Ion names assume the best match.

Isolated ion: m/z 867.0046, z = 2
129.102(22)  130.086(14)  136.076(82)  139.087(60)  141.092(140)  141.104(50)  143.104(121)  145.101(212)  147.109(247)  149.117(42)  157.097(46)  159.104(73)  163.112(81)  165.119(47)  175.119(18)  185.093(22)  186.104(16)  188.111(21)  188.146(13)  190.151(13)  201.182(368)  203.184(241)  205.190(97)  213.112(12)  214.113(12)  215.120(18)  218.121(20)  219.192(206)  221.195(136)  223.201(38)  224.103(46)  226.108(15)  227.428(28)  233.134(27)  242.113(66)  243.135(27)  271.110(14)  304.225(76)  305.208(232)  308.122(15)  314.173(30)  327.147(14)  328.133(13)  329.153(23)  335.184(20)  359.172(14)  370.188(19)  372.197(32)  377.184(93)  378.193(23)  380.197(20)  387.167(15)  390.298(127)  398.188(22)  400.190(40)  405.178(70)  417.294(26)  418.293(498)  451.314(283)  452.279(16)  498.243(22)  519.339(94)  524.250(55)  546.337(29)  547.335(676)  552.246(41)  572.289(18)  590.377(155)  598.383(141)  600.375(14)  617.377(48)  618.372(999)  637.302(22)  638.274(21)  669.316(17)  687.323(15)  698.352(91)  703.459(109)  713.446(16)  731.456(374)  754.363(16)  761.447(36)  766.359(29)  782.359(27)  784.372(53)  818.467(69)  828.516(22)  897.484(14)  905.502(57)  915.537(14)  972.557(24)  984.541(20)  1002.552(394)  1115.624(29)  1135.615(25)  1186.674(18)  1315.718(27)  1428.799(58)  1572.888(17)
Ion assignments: 451.314 (y1), 598.383 (y2), 761.447 (y3), 818.467 (y4), 905.502 (y5), 1002.552 (y6), 1115.624 (y7), 1186.674 (y8), 1315.718 (y9), 418.293 (b1), 547.335 (b2), 618.372 (b3), 731.456 (b4), 828.516 (b5), 915.537 (b6), 972.557 (b7), 1135.615 (b8), 984.541 (y6-H2O), 713.446 (b4-H2O), 390.298 (a1), 519.339 (a2), 590.377 (a3), 703.459 (a4), 224.103 (internal PSG-H2O), 242.113 (internal PSG), 308.122 (internal SGY), 405.178 (internal PSGY), 552.246 (internal PSGYF), 136.076 (imm(Y)), 305.208 (intact tag)
Sequences that fit: {"[iTRAQ8plex]-IEAIPSGYFK[iTRAQ8plex]": "99%"}
Chemical formula: C68[13C]14H129N17[15N]2O21
Monoisotopic mass: 1732.0021 Da
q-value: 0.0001
Species: Capra hircus

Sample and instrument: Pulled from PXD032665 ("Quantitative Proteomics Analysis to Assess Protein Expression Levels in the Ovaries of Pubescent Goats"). In terms of species, the sample is from Capra hircus. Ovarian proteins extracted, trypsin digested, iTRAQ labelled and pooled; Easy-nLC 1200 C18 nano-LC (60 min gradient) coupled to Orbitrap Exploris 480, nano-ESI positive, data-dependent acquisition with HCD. Proteolytic enzyme: trypsin.